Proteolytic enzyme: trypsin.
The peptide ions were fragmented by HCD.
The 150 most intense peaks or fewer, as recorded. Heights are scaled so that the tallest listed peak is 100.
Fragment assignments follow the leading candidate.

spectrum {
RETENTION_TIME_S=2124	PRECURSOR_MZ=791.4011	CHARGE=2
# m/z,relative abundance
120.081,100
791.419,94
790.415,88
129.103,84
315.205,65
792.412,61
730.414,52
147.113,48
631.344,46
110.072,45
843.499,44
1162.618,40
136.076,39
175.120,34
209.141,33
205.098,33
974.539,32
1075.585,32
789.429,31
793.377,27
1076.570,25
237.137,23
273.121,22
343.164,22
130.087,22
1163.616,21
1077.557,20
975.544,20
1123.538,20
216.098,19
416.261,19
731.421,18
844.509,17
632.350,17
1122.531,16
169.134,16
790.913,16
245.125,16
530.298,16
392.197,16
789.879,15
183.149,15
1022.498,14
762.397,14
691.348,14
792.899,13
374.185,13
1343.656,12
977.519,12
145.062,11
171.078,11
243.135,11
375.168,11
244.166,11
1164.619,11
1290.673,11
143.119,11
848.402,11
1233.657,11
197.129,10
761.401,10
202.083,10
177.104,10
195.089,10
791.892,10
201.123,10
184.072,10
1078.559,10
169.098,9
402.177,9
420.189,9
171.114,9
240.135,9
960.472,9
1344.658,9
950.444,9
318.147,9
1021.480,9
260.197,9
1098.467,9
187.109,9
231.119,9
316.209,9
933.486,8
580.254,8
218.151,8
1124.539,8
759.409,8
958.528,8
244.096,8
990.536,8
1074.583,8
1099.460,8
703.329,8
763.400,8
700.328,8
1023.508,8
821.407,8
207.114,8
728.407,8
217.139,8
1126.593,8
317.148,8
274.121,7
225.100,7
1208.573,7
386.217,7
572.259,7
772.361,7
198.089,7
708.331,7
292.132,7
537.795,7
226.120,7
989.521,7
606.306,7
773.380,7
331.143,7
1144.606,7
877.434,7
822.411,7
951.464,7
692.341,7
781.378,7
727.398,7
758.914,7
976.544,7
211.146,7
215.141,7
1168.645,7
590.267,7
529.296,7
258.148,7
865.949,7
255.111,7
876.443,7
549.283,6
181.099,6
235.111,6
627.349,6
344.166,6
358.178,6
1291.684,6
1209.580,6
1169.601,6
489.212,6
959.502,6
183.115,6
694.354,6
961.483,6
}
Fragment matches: 120.081: imm. F, 129.103: y1-H2O, 130.087: y1-NH3, 147.113: y1, 177.104: a2, 184.072: internal-GSG-H2O, 198.089: internal-SGA-H2O, 201.123: y2-NH3, 202.083: internal-GSG, 205.098: b2, 216.098: internal-SGA, 218.151: y2, 273.121: internal-GSGA, 274.121: internal-GSGA iso1, 292.132: b3, 315.205: y3, 316.209: y3 iso1, 317.148: internal-TNT, 331.143: b4-H2O, 392.197: a5, 402.177: b5-H2O, 420.189: b5, 489.212: b6-H2O, 529.296: y10-H2O^2, 530.298: y5, 631.344: y6, 632.350: y6 iso1, 730.414: y7, 731.421: y7 iso1, 843.499: y8, 844.509: y8 iso1, 951.464: b10, 974.539: y9, 975.544: y9 iso1, 976.544: y9 iso2, 1075.585: y10, 1144.606: y11-H2O, 1162.618: y11, 1163.616: y11 iso1, 1164.619: y11 iso2, 1233.657: y12, 1290.673: y13, 1291.684: y13 iso1
Proposed sequence: FGSGASTMIVTNTPAK (99%)
Modified residues: none
Formula: C68H112N18O23S
Monoisotopic mass: 1580.7868 Da
Precursor mass error: +0.5 ppm
Share of listed intensity explained: 40%
Bond coverage: 13 of 15
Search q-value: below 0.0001
Neutral mass: 1580.788 Da